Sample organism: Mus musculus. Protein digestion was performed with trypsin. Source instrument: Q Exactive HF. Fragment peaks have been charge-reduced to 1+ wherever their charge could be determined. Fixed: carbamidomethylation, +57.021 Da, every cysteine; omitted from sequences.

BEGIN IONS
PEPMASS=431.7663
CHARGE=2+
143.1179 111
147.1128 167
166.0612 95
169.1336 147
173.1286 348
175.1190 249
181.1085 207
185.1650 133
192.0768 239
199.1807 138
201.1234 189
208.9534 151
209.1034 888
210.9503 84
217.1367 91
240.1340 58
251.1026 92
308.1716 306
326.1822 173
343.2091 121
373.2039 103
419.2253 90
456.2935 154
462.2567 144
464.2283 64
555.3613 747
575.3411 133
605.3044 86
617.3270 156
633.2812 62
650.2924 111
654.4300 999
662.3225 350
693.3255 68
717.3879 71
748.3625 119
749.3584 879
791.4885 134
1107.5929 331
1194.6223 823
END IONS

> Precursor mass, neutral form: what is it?
First m/z − 1.00728, then × 2: 861.518 Da.

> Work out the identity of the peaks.
175.1190 -> y1; 181.1085 -> a2; 209.1034 -> b2; 308.1716 -> b3; 326.1822 -> y3-NH3; 343.2091 -> y3; 456.2935 -> y4; 555.3613 -> y5; 654.4300 -> y6; 791.4885 -> y7

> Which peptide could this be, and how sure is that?
AHVVLPAR
Confidence: 99%
Competing matches: none close

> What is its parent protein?
Protein O-glucosyltransferase 2 (Poglut2, Q9JHP7), residues 41 to 48.

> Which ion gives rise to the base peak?
That's y6 at m/z 654.4300, in other words the last 6 residues (VVLPAR), charge 1+.